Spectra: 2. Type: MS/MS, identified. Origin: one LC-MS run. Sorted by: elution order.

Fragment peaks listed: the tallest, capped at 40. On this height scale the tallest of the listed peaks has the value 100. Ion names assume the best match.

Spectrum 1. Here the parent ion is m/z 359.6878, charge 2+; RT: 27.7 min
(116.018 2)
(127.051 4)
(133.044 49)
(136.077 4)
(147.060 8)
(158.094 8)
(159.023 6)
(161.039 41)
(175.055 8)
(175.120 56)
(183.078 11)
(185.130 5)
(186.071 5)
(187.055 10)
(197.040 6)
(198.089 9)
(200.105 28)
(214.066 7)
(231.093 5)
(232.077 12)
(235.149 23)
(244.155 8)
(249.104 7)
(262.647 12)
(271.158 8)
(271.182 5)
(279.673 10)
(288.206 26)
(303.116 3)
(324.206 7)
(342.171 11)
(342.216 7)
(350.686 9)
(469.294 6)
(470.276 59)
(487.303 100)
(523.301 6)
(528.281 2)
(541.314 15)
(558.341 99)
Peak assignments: y1 175.120; y2 288.206; y4 487.303; y4++ 244.155; y5 558.341; y5++ 279.673; b2 232.077; y1-NH3 158.094; y2-NH3 271.182; y3-NH3 342.216; y4-H2O 469.294; y4-NH3 470.276; y5-NH3 541.314; y5-NH3++ 271.158; b2-H2O 214.066; a1 133.044; parent-H2O++ 350.686; internal AL 185.130; internal AQ 200.105
Shortlist:
- C(cam)AQALR	fairly confident, 85%
- another sequence or form	doubtful, 15%

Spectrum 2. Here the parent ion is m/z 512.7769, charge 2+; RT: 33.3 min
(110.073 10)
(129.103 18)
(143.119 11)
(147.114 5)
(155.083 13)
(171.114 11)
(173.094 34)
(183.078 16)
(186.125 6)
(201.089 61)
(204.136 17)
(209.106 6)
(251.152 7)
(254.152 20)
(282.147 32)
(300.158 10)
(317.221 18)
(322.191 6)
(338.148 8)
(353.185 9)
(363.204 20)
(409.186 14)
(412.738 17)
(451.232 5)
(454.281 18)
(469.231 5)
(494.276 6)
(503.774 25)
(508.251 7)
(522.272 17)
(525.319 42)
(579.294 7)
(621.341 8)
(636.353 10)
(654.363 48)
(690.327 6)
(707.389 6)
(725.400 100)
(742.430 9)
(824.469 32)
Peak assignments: y1 147.114; y2 204.136; y3 317.221; y4 454.281; y5 525.319; y6 654.363; y7 725.400; y7++ 363.204; y8 824.469; y8++ 412.738; b2 201.089; b3 300.158; y1-H2O 129.103; y2-H2O 186.125; y6-H2O 636.353; y7-H2O 707.389; b2-H2O 183.078; b3-H2O 282.147; b4-H2O 353.185; b7-H2O 690.327; a2 173.094; parent-H2O++ 503.774; internal AV-CO 143.119; internal AV 171.114; internal AH 209.106; internal HL 251.152; internal AHL 322.191; internal EAH 338.148; internal AEAH 409.186; internal EAHL 451.232; imm(H) 110.073
Shortlist:
- EAVAEAHLGK	confident, 99%

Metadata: Sample organism: Homo sapiens. Fragmentation was done with HCD.